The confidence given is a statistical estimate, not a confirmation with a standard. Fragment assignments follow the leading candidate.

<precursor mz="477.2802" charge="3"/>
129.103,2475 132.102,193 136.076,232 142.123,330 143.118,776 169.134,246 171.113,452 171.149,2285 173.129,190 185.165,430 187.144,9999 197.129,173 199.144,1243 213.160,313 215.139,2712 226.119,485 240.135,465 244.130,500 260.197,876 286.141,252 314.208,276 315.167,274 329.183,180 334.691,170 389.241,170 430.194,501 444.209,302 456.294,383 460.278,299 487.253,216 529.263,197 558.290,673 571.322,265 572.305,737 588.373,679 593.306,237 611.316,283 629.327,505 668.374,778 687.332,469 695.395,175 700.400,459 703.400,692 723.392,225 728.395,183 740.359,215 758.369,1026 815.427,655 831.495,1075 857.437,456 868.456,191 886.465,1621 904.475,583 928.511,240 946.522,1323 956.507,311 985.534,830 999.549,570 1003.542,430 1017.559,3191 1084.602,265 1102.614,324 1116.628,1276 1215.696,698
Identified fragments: 187.144 (a2), 1017.559 (y9), 215.139 (b2), 171.149 (int. VV-CO), 946.522 (y8), 1116.628 (y10), 199.144 (int. VV), 831.495 (y7), 260.197 (y2), 143.118 (int. VA-CO), 1215.696 (y11), 703.400 (y6), 588.373 (y5), 999.549 (y9-H2O), 430.194 (int. ADKD), 244.130 (int. DK), 171.113 (int. VA), 185.165 (int. LV-CO), 213.160 (int. LV), 444.209 (int. DKAE), 460.278 (y4), 314.208 (b3), 315.167 (int. ADK), 286.141 (int. VAD), 928.511 (y8-H2O), 487.253 (int. DKDK), 132.102 (y1), 329.183 (int. KAE), 197.129 (b2-H2O), 389.241 (y3)
Hits:
#1 TLVVADKDKAEKL: 0.99
Calculated mass: 1428.8188 Da
Precursor mass error: -0.0 ppm
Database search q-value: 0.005
Protein: Large ribosomal subunit protein eL38 (rpl-38, O17570)
Taxon: Caenorhabditis elegans
Observed mass: 1428.819 Da

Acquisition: Organism of origin: Caenorhabditis elegans. Protease used: chymotrypsin.